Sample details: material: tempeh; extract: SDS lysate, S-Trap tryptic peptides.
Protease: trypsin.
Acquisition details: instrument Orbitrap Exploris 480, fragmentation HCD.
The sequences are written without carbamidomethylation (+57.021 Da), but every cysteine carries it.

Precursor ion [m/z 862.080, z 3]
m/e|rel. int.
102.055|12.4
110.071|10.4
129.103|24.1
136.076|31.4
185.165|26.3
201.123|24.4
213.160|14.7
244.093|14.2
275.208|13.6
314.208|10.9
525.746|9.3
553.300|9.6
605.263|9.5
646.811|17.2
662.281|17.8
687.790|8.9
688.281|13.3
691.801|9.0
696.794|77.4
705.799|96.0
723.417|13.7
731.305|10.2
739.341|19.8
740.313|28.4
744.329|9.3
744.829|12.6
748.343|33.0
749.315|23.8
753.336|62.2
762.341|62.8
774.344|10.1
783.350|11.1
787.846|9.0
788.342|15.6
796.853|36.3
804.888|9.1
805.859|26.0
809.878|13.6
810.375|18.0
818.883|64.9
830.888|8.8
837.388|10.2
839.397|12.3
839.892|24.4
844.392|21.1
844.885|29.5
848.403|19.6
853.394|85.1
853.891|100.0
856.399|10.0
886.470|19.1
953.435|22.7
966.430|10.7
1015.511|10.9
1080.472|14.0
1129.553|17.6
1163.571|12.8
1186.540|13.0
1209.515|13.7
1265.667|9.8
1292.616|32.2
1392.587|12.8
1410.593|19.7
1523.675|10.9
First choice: LVASDHQDSPLEYNEYAVYDKK (high)
Mods: none
Molecular formula: C115H170N28O40
Calculated mass: 2583.2129 Da
Backbone bonds with an ion: 10 of 21
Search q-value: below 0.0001
Neutral mass: 2583.218 Da
Annotation:
y2 +KK: 275.208
y4 +YD: 553.300
y7 +YAV: 886.470
y8 +E: 1015.511
y9 +N: 1129.553
y20^2: 1186.540
b2 +LV: 213.160
b9: 953.435
b10^2 +P: 525.746
b11 +L: 1163.571
b12 +E: 1292.616
b12^2: 646.811
y1-H2O: 129.103
a2: 185.165
precursor-NH3^3: 856.399
immonium E: 102.055
immonium H: 110.071
immonium Y: 136.076